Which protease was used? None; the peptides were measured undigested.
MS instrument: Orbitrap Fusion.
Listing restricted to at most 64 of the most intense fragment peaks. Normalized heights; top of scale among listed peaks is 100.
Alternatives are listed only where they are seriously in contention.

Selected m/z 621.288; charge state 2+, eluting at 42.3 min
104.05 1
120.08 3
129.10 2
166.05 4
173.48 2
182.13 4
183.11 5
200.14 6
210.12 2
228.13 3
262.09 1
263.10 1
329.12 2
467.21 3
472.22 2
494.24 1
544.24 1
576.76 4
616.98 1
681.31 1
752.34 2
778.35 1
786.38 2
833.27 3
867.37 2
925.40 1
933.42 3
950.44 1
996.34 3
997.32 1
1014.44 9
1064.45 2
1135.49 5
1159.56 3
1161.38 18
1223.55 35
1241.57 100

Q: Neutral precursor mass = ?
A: Neutral mass: 1240.561 Da; formula: (m/z − 1.00728) × 2.

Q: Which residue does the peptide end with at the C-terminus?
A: Alanine (A).

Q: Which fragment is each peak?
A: y6 at 681.31, y7 +A at 752.34, y8 +D at 867.37, y9 +F at 1014.44, b2 +QV at 228.13, b8 at 950.44, b10++ +MA at 576.76, b2-H2O at 210.12, b4-H2O at 472.22, b5-NH3 at 544.24, b7-NH3 at 786.38, b8-NH3 at 933.42, b8-NH3++ at 467.21, b9-NH3 at 1064.45, b10-NH3 at 1135.49, a2 at 200.14, parent at 1241.57, imm. M at 104.05, imm. F at 120.08

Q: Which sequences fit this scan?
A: QVFDAKNM[Oxidation]MAA (almost certain, 99%)